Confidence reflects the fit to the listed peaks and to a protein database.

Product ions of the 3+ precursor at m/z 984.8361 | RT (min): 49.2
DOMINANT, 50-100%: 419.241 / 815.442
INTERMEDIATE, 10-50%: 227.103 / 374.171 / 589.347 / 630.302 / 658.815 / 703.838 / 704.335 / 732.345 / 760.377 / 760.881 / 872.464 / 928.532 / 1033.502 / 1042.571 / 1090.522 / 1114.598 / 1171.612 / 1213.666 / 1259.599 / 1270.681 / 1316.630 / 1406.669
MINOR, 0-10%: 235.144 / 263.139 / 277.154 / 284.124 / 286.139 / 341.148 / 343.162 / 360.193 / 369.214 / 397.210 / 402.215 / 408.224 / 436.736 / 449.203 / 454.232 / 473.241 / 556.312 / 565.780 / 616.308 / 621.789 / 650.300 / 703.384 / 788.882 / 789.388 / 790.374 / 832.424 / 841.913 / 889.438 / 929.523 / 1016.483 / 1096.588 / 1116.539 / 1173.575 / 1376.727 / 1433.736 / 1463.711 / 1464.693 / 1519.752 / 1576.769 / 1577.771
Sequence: VPYPVFESNPEFLYVEGLPE(cam)GIPFR (confidence 15%); or VPYPVFESNPEFLYVE(cam)GLPEGIPFR (confidence 10%); or something unlisted (confidence 75%)
Assignments (top candidate): 419.241 is y_3 | 872.464 is y_7 | 1259.599 is b_11 | 1171.612 is y_10 | 589.347 is y_5 | 1033.502 is b_9 | 1042.571 is y_9 | 1406.669 is b_12 | 374.171 is PEF internal | 1270.681 is y_11 | 402.215 is y_3-NH3 | 286.139 is VEG internal | 1519.752 is b_13 | 1433.736 is y_12 | 556.312 is b_5 | 436.736 is y_7^2 | 360.193 is b_3 | 397.210 is LPE(cam) internal | 703.384 is b_6 | 449.203 is YVEG internal | 454.232 is GLPE(cam) internal | 341.148 is NPE internal | 473.241 is PVFE internal | 1016.483 is b_9-NH3 | 832.424 is b_7

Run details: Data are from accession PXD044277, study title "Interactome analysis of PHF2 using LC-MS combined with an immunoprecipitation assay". This sample is of Homo sapiens origin. HepG2 cells transfected with Flag/SBP-PHF2; anti-Flag or streptavidin affinity pull-down; SDS-PAGE, in-gel reduction, alkylation and trypsin digestion; nanoLC (Easy nLC-1000) Q Exactive, data-dependent top-20 MS/MS, 70 min gradient. Experimental condition: strain: HepG2; material: cells; genotype: overexpression of Flag/SBP-tagged PHF2; extract: anti-Flag affinity pull-down; treatment: bait: Flag/SBP-PHF2. Protease for the digest: trypsin. Tandem mass spectra were obtained on Q Exactive by means of HCD fragmentation.